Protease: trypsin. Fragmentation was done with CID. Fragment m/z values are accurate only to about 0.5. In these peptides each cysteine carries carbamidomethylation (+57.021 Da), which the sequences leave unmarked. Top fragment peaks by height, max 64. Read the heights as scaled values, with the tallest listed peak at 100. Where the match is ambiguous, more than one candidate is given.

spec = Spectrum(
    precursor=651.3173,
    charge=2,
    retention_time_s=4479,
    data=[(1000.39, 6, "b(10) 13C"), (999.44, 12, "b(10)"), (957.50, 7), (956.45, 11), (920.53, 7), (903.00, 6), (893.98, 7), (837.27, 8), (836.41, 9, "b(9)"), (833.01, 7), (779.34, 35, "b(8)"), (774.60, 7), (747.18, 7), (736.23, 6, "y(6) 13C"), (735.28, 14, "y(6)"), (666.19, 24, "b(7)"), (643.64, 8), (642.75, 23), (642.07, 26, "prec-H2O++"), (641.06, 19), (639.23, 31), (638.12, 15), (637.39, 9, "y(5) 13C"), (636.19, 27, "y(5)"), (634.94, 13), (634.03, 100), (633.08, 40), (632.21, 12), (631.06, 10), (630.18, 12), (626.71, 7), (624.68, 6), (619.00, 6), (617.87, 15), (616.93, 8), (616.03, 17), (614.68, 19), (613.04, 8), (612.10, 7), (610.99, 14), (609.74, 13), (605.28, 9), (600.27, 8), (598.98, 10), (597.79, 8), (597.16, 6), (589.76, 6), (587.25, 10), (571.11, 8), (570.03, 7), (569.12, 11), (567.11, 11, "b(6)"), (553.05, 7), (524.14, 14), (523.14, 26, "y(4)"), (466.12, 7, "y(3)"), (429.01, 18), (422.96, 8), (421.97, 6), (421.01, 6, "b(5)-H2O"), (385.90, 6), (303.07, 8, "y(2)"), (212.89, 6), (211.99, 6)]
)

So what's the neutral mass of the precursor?
1300.620 Da; that is (m/z − 1.00728) times 2.

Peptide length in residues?
A total of 12 residues.

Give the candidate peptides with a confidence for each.
(pyro)-QNVGGQVLGYFH
Match probability: 0.99
Lower-ranked matches: none close

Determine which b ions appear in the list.
b6, b7, b8, b9 and b10.

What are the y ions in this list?
y2, y3, y4, y5 and y6.

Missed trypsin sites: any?
Count: 0.